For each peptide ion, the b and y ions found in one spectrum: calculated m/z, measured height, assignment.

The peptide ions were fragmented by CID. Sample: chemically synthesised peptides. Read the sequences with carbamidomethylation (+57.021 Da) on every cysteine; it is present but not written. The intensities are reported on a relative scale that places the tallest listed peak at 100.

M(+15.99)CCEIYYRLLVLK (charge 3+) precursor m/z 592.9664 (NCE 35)
260.20 = 4 "y2"
293.22 = 1 "y5^2"
308.07 = 9 "b2"
359.27 = 6 "y3"
371.27 = 4 "y6^2"
452.80 = 15 "y7^2"
468.10 = 4 "b3"
472.35 = 4 "y4"
534.33 = 29 "y8^2"
585.43 = 7 "y5"
596.73 = 2 "b8^2"
597.15 = 2 "b4"
653.27 = 10 "b9^2"
655.40 = 32 "y10^2"
709.82 = 14 "b10^2"
710.23 = 14 "b5"
735.41 = 100 "y11^2"
741.53 = 2 "y6"
759.35 = 12 "b11^2"
815.43 = 33 "y12^2"
815.89 = 33 "b12^2"
873.29 = 1 "b6"
904.60 = 1 "y7"
1036.36 = 1 "b7"
1067.66 = 1 "y8"
1180.75 = 1 "y9"
1309.79 = 1 "y10"
1418.63 = 1 "b10"
1517.69 = 1 "b11"

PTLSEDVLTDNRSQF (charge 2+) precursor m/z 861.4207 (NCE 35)
294.14 = 7 "y2"
312.19 = 3 "b3"
381.18 = 5 "y3"
399.22 = 3 "b4"
434.20 = 1 "y7^2"
528.27 = 8 "b5"
537.28 = 10 "y4"
540.28 = 1 "y9^2"
643.29 = 34 "b6"
651.32 = 82 "y5"
662.31 = 2 "y11^2"
671.34 = 7 "b12^2"
742.36 = 21 "b7"
762.37 = 6 "y13^2"
766.35 = 44 "y6"
778.88 = 51 "b14^2"
855.45 = 1 "b8"
867.40 = 44 "y7"
956.49 = 10 "b9"
980.48 = 100 "y8"
1071.52 = 22 "b10"
1079.55 = 36 "y9"
1185.56 = 3 "b11"
1194.57 = 34 "y10"
1323.62 = 14 "y11"
1341.66 = 12 "b12"
1410.65 = 25 "y12"
1428.70 = 9 "b13"
1523.73 = 9 "y13"
1556.76 = 1 "b14"
1624.78 = 2 "y14"

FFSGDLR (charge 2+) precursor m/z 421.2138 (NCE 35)
175.12 = 1 "y1"
274.15 = 1 "y5^2"
288.20 = 17 "y2"
295.14 = 46 "b2"
347.68 = 1 "y6^2"
382.18 = 5 "b3"
403.23 = 1 "y3"
439.20 = 1 "b4"
460.25 = 6 "y4"
547.28 = 100 "y5"
554.22 = 10 "b5"
667.31 = 1 "b6"
694.35 = 3 "y6"

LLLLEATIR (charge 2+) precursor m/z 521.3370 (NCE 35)
175.12 = 2 "y1"
227.18 = 45 "b2"
288.20 = 7 "y2"
295.17 = 5 "y5^2"
340.26 = 29 "b3"
351.71 = 1 "y6^2"
389.25 = 12 "y3"
408.25 = 18 "y7^2"
453.34 = 19 "b4"
460.29 = 24 "y4"
464.79 = 2 "y8^2"
582.39 = 12 "b5"
589.33 = 54 "y5"
653.42 = 8 "b6"
702.41 = 51 "y6"
754.47 = 5 "b7"
815.50 = 100 "y7"
867.55 = 2 "b8"
928.58 = 2 "y8"

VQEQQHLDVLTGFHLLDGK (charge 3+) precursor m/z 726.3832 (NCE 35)
204.13 = 1 "y2"
228.13 = 3 "b2"
273.17 = 1 "y5^2"
319.16 = 3 "y3"
341.70 = 1 "y6^2"
357.18 = 3 "b3"
375.68 = 1 "b6^2"
415.23 = 2 "y7^2"
432.22 = 4 "b7^2"
432.25 = 4 "y4"
443.74 = 1 "y8^2"
485.24 = 2 "b4"
489.74 = 6 "b8^2"
494.27 = 6 "y9^2"
539.27 = 5 "b9^2"
545.33 = 2 "y5"
595.81 = 7 "b10^2"
600.34 = 5 "y11^2"
613.29 = 3 "b5"
646.34 = 4 "b11^2"
657.86 = 2 "y12^2"
674.85 = 3 "b12^2"
682.39 = 9 "y6"
748.38 = 1 "b13^2"
750.35 = 2 "b6"
782.93 = 9 "y14^2"
816.91 = 8 "b14^2"
829.46 = 7 "y7"
846.96 = 4 "y15^2"
863.44 = 2 "b7"
873.45 = 11 "b15^2"
886.48 = 13 "y8"
910.99 = 6 "y16^2"
929.99 = 7 "b16^2"
975.51 = 45 "y17^2"
978.46 = 13 "b8"
987.51 = 100 "b17^2"
987.53 = 100 "y9"
1016.02 = 5 "b18^2"
1077.53 = 6 "b9"
1100.61 = 4 "y10"
1190.62 = 3 "b10"
1199.68 = 2 "y11"
1291.66 = 1 "b11"
1314.71 = 1 "y12"
1348.69 = 1 "b12"
1427.79 = 1 "y13"
1495.75 = 1 "b13"
1564.85 = 1 "y14"

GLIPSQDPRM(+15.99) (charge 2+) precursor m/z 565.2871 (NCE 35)
166.05 = 1 "y1"
171.11 = 1 "b2"
284.20 = 6 "b3"
322.15 = 1 "y2"
375.17 = 1 "y6^2"
381.25 = 1 "b4"
419.21 = 7 "y3"
423.69 = 100 "y7^2"
468.28 = 1 "b5"
480.23 = 11 "y8^2"
482.76 = 1 "b9^2"
534.23 = 3 "y4"
596.34 = 1 "b6"
662.29 = 2 "y5"
711.37 = 2 "b7"
749.32 = 1 "y6"
808.42 = 1 "b8"
846.38 = 25 "y7"
959.46 = 1 "y8"
964.52 = 1 "b9"